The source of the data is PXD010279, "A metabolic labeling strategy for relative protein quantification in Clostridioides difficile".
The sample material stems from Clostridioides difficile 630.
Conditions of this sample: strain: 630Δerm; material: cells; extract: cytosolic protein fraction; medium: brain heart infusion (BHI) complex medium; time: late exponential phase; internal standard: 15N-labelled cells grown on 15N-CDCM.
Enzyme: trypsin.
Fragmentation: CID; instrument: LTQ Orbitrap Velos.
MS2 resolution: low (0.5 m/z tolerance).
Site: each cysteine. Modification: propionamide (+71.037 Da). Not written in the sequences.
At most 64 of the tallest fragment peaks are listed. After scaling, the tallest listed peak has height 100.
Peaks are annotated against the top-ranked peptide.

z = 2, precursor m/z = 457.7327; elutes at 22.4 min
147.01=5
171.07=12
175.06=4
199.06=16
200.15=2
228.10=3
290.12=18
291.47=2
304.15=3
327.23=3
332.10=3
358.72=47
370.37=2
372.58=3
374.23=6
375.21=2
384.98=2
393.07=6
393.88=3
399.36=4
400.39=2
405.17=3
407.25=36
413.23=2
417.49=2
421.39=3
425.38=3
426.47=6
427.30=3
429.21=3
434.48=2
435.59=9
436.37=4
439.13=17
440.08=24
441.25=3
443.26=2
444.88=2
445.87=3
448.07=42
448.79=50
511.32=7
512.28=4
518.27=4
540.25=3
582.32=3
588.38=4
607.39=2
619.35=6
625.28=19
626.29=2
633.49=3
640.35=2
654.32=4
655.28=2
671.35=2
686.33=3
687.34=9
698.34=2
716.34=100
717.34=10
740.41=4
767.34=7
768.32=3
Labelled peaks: y1+ +R = 175.06, y2+ +D = 290.12, y3+ +D = 405.17, y4+ +I = 518.27, y5+ +T = 619.35, y6+ +P = 716.34, y6++ = 358.72, y7++ +P = 407.25, b2+ +TP = 199.06, b6+ = 625.28, b7+ +D = 740.41, y6-H2O+ = 698.34, a2+ = 171.07, precursor-H2O++ = 448.79, b6+ isotope = 626.29, y6+ isotope = 717.34
Peptide: TPPTIDDR (confidence 99%)
Modifications: none | Molecular formula: C38H63N11O15 | Monoisotopic mass: 913.4505 Da | Precursor mass error: +0.4 ppm | Bonds covered: 7 of 7 | Protein: MrfA-like Zn-binding domain-containing protein (CD630_31500, Q184Z0) | Protein positions: 64-71 | Taxon: Clostridioides difficile